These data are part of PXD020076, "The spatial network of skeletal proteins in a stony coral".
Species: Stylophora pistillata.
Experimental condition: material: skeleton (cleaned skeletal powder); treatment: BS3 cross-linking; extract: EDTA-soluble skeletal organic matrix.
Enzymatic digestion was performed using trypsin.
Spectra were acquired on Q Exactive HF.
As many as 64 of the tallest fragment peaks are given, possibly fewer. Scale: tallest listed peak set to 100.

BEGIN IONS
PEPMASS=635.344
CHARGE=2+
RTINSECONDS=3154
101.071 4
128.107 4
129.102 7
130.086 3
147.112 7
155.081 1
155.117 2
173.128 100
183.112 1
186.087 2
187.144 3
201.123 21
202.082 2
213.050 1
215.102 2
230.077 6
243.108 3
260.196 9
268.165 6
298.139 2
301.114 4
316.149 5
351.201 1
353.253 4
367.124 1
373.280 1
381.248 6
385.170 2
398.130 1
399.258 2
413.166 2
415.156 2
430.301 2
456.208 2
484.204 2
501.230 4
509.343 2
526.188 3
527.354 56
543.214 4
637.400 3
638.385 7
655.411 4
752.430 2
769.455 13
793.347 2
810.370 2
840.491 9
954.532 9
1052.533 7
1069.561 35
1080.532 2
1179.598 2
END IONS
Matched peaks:
* 173.128 = a2
* 527.354 = y5
* 1069.561 = y10
* 201.123 = b2
* 769.455 = y7
* 840.491 = y8
* 954.532 = y9
* 260.196 = y2
* 1052.533 = y10-NH3
* 129.102 = y1-H2O
* 638.385 = y6-NH3
* 147.112 = y1
* 268.165 = PGL internal
* 230.077 = DN internal
* 381.248 = PGLL internal
* 316.149 = b3
* 101.071 = immonium Q
* 301.114 = DNA internal
* 655.411 = y6
* 501.230 = b5
* 130.086 = y1-NH3
* 243.108 = NQ internal
* 430.301 = y4
* 215.102 = VD internal
* 484.204 = b5-NH3
* 752.430 = y7-NH3
* 186.087 = NA internal
* 415.156 = DNAN internal
* 413.166 = b4-NH3
* 202.082 = DN-CO internal
* 298.139 = b3-H2O
* 155.081 = PG internal
* 183.112 = b2-H2O
* 373.280 = y3
Peptide call: TVDNANQPGLLK
How sure: 99%
Modified residues: none
Elemental formula: C54H92N16O19
Calculated mass: 1268.6725 Da
Protein: CUB domain-containing protein (AWC38_SpisGene1633, A0A2B4SXD0)
Order not fixed by the main ion series: T1-V2